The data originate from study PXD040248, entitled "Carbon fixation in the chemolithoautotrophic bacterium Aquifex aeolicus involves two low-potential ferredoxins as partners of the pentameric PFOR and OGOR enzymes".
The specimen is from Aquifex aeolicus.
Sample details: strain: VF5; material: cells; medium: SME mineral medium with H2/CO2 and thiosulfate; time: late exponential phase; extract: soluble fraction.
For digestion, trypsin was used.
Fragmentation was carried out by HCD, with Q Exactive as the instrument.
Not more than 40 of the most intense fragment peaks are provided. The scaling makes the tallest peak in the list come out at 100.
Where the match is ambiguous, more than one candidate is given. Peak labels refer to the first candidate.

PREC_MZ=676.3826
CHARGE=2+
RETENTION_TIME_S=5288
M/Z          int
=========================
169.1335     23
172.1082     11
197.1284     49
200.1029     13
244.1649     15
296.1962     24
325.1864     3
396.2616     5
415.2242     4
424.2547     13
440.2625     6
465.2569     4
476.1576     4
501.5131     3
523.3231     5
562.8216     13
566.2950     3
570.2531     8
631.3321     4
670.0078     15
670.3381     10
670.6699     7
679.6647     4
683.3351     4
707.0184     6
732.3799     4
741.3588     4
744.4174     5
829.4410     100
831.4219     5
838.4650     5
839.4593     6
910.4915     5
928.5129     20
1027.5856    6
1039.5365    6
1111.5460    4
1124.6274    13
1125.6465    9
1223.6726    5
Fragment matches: 829.4410: y8, 197.1284: internal VP, 296.1962: internal VPV, 169.1335: internal VP-CO, 928.5129: y9, 1124.6274: y11, 424.2547: b5, 562.8216: y11(2+), 570.2531: internal PGSD[+57.0215]GV, 1027.5856: y10, 523.3231: b6, 396.2616: a5, 910.4915: y9-H2O, 732.3799: y7, 415.2242: y8(2+), 325.1864: b4
First choice: AGVPVVPGSD[+57.0215]GVLK
ID confidence: 35%
Close rivals: other (confidence 65%)
Precursor neutral mass: 1350.751 Da